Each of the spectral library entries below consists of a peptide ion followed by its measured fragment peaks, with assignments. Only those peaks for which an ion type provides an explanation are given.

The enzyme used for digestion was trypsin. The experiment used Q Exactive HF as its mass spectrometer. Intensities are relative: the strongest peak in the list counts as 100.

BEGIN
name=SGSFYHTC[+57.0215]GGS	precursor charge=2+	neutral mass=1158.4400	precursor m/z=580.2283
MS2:
106.050 ... 45.0 <y1>
110.072 ... 65.5 <H immonium>
117.066 ... 43.0 <a2>
120.081 ... 61.0 <F immonium>
136.076 ... 34.1 <Y immonium>
145.061 ... 100.0 <b2>
163.071 ... 23.9 <y2>
202.083 ... 29.8 <y3-H2O>
204.099 ... 7.3 <a3>
214.082 ... 9.0 <b3-H2O>
232.091 ... 33.2 <b3>
402.175 ... 7.8 <int. YHT>
481.169 ... 7.3 <y5>
600.216 ... 20.5 <y6-H2O>
618.235 ... 17.1 <y6>
679.280 ... 7.2 <b6>
781.291 ... 22.2 <y7>
1015.387 ... 6.6 <y9>
END
ID confidence: very strong, 99%

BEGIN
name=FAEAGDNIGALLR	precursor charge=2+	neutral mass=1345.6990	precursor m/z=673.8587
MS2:
102.055 ... 14.1 <E immonium>
120.081 ... 100.0 <F immonium>
143.118 ... 3.4 <int. IG-CO>
171.112 ... 8.3 <int. IG>
173.092 ... 9.6 <int. AE-CO>
175.119 ... 21.1 <y1>
191.118 ... 48.2 <a2>
201.087 ... 16.0 <int. AE>
219.112 ... 48.9 <b2>
242.148 ... 3.3 <int. IGA>
288.204 ... 6.7 <y2>
348.154 ... 15.6 <b3>
401.288 ... 4.1 <y3>
529.346 ... 42.7 <y5>
642.428 ... 11.6 <y6>
756.465 ... 16.7 <y7>
871.496 ... 9.0 <y8>
928.519 ... 41.4 <y9>
999.555 ... 39.6 <y10>
1128.599 ... 15.9 <y11>
END
ID confidence: very strong, 99%